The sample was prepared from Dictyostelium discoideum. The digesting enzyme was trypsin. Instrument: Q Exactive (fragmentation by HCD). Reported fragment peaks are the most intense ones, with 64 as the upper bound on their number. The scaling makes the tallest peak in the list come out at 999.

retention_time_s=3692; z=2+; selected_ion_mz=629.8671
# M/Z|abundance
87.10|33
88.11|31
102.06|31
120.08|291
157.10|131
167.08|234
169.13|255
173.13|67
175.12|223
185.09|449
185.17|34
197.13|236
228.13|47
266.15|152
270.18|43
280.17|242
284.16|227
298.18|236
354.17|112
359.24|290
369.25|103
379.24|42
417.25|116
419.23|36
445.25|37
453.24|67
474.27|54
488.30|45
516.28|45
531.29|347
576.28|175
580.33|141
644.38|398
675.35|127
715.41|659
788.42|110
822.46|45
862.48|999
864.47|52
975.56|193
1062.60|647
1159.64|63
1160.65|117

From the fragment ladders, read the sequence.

The precursor, m/z 629.8671 with charge state 2+, has neutral mass 1257.720 Da.

y series, read from the C-terminus, beginning at water plus a proton (19.018):
y1 175.12: +156.10 = R
y3 359.24: +184.12 = perhaps A + L/I (order unknown)
y4 474.27: +115.03 = D
y5 531.29: +57.02 = G
y6 644.38: +113.09 = L/I
y7 715.41: +71.03 = A
y8 862.48: +147.07 = F
y9 975.56: +113.08 = L/I
y10 1062.60: +87.04 = S
y11 1159.64: +97.04 = P
From the end of the y ladder to the whole peptide (MH+): 99.09 = V

b ladder from the N-terminus, baseline proton = 1.007:
b2 197.13: +196.12 = perhaps P + V (order unknown)
b3 284.16: +87.03 = S

Partial sequence: VPSLFALGD<gap 184.12>R. L stands for leucine or isoleucine, which have the same mass.

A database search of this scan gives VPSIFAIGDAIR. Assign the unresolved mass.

184.12 = AI (calculated 184.121)
Peptide mass: 1257.708 Da (calculated).

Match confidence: 0.99
Marked peaks:
862.48  y8
715.41  y7
1062.60  y10
185.09  PS internal
644.38  y6
531.29  y5
120.08  F immonium
359.24  y3
169.13  a2
280.17  PSI-H2O internal
197.13  b2
298.18  PSI internal
167.08  PS-H2O internal
284.16  b3
175.12  y1
975.56  y9
266.15  b3-H2O
580.33  y11 2+
157.10  PS-CO internal
1159.64  y11
474.27  y4
516.28  PSIFA internal
379.24  b4-H2O
445.25  PSIF internal
419.23  SIFA internal